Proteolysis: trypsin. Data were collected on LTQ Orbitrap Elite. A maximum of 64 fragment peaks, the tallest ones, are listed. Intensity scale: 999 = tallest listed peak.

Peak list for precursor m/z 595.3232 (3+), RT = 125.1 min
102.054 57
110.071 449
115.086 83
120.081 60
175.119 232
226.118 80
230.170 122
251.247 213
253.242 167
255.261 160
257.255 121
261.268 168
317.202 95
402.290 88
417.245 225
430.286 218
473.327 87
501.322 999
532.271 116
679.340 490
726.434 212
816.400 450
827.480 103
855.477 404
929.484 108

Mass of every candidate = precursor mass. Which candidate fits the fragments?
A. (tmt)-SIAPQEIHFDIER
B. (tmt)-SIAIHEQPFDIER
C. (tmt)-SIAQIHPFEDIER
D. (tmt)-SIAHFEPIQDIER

A, i.e. (tmt)-SIAPQEIHFDIER.

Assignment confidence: very high, 99%
Assigned peaks: 175.119 -> y1 | 417.245 -> y3 | 532.271 -> y4 | 679.340 -> y5 | 816.400 -> y6 | 929.484 -> y7 | 317.202 -> b1 | 430.286 -> b2 | 501.322 -> b3 | 726.434 -> b5 | 855.477 -> b6 | 402.290 -> a2 | 473.327 -> a3 | 827.480 -> a6 | 226.118 -> int. PQ | 102.054 -> Imm-E | 110.071 -> Imm-H | 120.081 -> Imm-F | 230.170 -> intact tag